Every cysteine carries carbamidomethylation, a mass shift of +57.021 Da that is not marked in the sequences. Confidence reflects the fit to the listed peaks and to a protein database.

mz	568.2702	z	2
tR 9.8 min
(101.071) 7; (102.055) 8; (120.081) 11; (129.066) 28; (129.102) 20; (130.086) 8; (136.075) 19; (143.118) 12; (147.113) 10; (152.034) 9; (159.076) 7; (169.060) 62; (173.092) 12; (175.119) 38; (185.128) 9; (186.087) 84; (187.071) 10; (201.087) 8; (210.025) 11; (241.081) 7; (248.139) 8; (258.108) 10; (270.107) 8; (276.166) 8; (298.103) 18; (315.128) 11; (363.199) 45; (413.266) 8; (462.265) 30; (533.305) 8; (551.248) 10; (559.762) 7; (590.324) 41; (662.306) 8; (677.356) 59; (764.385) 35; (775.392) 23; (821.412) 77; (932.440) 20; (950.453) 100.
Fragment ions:
  950.453 y10
  186.087 b2
  821.412 y9
  169.060 b2-NH3
  677.356 y7
  363.199 y3
  590.324 y6
  175.119 y1
  764.385 y8
  462.265 y4
  129.066 int. GA
  932.440 y10-H2O
  298.103 b3-NH3
  315.128 b3
  187.071 int. EG
  258.108 int. QE
  276.166 y2
  102.055 imm(E)
  533.305 y5
  559.762 precursor-NH3^2
  101.071 imm(Q)
  159.076 int. EG-CO
Leading candidate: GQEGSSGAVSTR (prob. 99%)
Modified residues: none; Chemical formula: C43H74N16O20; Calculated monoisotopic mass: 1134.5265 Da; Precursor error: -0.6 ppm; Share of listed intensity explained: 78%; Bonds covered: 10 of 11; Precursor neutral mass: 1134.526 Da; Order not fixed by the main ion series: G1-Q2

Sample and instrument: Sample: Homo sapiens. The sample: method: Q Exactive, nanoUPLC C18, data-dependent MS/MS; material: archaeological dental calculus; extract: FASP tryptic peptides. MS2 fragmentation method: HCD.